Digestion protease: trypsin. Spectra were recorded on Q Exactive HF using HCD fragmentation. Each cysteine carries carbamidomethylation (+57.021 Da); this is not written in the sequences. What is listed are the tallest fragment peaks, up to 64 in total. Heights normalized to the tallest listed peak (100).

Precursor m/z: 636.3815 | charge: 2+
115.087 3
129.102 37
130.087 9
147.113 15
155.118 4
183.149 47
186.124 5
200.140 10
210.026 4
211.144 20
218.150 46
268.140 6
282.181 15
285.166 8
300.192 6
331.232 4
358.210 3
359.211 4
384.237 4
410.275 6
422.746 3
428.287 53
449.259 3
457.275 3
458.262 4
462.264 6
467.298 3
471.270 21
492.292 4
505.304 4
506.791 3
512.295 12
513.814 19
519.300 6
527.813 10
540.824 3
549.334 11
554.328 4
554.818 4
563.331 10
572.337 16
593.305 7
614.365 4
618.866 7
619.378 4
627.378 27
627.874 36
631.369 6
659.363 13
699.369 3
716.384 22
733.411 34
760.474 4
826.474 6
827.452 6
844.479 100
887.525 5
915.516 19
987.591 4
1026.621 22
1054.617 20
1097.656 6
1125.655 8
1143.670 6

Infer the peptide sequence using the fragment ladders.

The precursor m/z of 636.3815 at charge 2+ translates to a neutral mass of 1270.748 Da.

y series | from C-terminus | start H2O + H+ (19.018):
y1 147.113: +128.095 = K
y2 218.150: +71.037 = A
y3 331.232: +113.082 = L/I
y4 428.287: +97.055 = P
y ion 760.474: +332.187 = a stretch of undetermined residues
y ion 987.591: +227.117 = maybe L/I + N, or Q + V; order not shown
The gap from the last y ion to the whole peptide (MH+) is 284.16, which corresponds to maybe Q + R; order not shown

Reading the b ions from the N-terminus, with a proton (1.007) as the start:
b2 285.166: +284.159 = maybe Q + R; order not shown
b3 384.237: +99.071 = V
b4 512.295: +128.058 = Q
b5 659.363: +147.068 = F
b6 716.384: +57.021 = G
b7 844.479: +128.095 = K
b9 1054.617: +210.138 = maybe L/I + P; order not shown
b10 1125.655: +71.038 = A
What is left from the last b ion to MH+ less water: 128.09 = K

So far the sequence reads [284.159 Da]VQFGKPLAK, with masses in place of the unread parts. Any L could be I.

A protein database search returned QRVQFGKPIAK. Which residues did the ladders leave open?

284.159 = QR (calculated 284.160)
The peptide's calculated mass is 1270.751 Da.

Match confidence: confident
Assignments: y1 147.113; y2 218.150; y3 331.232; y4 428.287; y7 760.474; y9 987.591; b2 285.166; b3 384.237; b4 512.295; b5 659.363; b6 716.384; b7 844.479; b7^2+ 422.746; b8^2+ 471.270; b9 1054.617; b9^2+ 527.813; b10 1125.655; b10^2+ 563.331; y1-H2O 129.102; y1-NH3 130.087; y2-H2O 200.140; y4-H2O 410.275; b2-NH3 268.140; b7-H2O 826.474; b7-NH3 827.452; b8-H2O^2+ 462.264; b9-NH3^2+ 519.300; b10-H2O^2+ 554.328; b10-NH3^2+ 554.818; a5 631.369; a9 1026.621; a10 1097.656; p-H2O^2+ 627.378; p-NH3^2+ 627.874; PI-CO internal 183.149; GK internal 186.124; PI internal 211.144; PIA internal 282.181